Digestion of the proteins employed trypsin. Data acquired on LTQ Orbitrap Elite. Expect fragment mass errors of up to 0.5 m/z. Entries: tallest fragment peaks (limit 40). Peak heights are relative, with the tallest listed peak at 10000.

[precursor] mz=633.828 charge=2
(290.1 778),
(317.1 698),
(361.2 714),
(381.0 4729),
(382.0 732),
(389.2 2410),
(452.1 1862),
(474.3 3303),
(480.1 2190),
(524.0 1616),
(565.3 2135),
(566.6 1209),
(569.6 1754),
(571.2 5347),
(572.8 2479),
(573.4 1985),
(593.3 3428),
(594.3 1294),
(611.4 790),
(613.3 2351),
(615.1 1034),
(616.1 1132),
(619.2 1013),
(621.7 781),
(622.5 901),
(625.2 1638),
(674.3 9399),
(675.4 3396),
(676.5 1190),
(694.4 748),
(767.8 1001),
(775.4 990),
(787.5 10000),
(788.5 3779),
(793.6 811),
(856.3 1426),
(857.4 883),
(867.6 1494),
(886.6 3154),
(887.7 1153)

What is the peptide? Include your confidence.
YGC[Carbamidomethyl]VITVDALR [secure, 99%]

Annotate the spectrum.
787.5 y7 | 674.3 y6 | 381.0 b3 | 788.5 y7 M+1 | 593.3 b5 | 675.4 y6 M+1 | 474.3 y4 | 886.6 y8 | 480.1 b4 | 573.4 y5 | 452.1 a4 | 524.0 y9 2+ | 594.3 b5 M+1 | 887.7 y8 M+1 | 775.4 b7-H2O | 793.6 b7 | 694.4 b6 | 382.0 b3 M+1

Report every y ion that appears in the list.
y4, y5, y6, y7, y8 and y9.

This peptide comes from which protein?
Kinetoplast polyadenylation/uridylation factor 1 (10C8.390, Q587F7), residues 125 to 135.